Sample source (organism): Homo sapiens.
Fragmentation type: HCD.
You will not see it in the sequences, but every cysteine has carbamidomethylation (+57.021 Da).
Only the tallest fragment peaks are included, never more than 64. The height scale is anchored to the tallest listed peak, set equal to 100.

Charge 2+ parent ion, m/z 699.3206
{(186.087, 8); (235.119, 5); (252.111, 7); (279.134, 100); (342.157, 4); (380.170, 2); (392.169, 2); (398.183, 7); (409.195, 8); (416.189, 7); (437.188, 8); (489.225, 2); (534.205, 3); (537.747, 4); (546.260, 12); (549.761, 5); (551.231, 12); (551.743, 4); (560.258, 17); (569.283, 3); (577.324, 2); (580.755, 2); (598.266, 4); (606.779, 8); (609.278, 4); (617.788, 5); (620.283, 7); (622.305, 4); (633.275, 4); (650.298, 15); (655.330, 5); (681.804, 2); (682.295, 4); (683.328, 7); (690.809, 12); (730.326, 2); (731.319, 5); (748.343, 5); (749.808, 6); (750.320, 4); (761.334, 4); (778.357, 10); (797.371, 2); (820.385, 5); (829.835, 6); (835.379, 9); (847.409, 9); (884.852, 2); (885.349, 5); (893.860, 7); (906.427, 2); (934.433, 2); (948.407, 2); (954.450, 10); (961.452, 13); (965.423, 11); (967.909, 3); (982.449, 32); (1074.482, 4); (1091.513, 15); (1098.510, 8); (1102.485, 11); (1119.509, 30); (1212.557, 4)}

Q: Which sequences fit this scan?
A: {"GQNHNVQGFHPY": "99%"}

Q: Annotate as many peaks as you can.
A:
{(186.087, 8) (b_2); (235.119, 5) (int HP); (252.111, 7) (int NH); (279.134, 100) (y_2); (342.157, 4) (int GFH); (380.170, 2) (int QNH); (392.169, 2) (none); (398.183, 7) (y_3-H2O); (409.195, 8) (a_4); (416.189, 7) (y_3); (437.188, 8) (b_4); (489.225, 2) (none); (534.205, 3) (b_5-NH3); (537.747, 4) (none); (546.260, 12) (none); (549.761, 5) (y_9^2); (551.231, 12) (b_5); (551.743, 4) (b_10-NH3^2); (560.258, 17) (b_10^2); (569.283, 3) (none); (577.324, 2) (none); (580.755, 2) (none); (598.266, 4) (y_10-NH3^2); (606.779, 8) (y_10^2); (609.278, 4) (none); (617.788, 5) (none); (620.283, 7) (y_5); (622.305, 4) (a_6); (633.275, 4) (b_6-NH3); (650.298, 15) (b_6); (655.330, 5) (none); (681.804, 2) (none); (682.295, 4) (none); (683.328, 7) (none); (690.809, 12) (p-NH3^2); (730.326, 2) (none); (731.319, 5) (y_6-NH3); (748.343, 5) (y_6); (749.808, 6) (none); (750.320, 4) (none); (761.334, 4) (b_7-NH3); (778.357, 10) (b_7); (797.371, 2) (none); (820.385, 5) (none); (829.835, 6) (none); (835.379, 9) (b_8); (847.409, 9) (y_7); (884.852, 2) (none); (885.349, 5) (none); (893.860, 7) (none); (906.427, 2) (none); (934.433, 2) (none); (948.407, 2) (none); (954.450, 10) (a_9); (961.452, 13) (y_8); (965.423, 11) (b_9-NH3); (967.909, 3) (none); (982.449, 32) (b_9); (1074.482, 4) (none); (1091.513, 15) (a_10); (1098.510, 8) (y_9); (1102.485, 11) (b_10-NH3); (1119.509, 30) (b_10); (1212.557, 4) (y_10)}

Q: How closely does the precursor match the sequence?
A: Theoretical m/z = 699.3209, thus error = -0.4 ppm.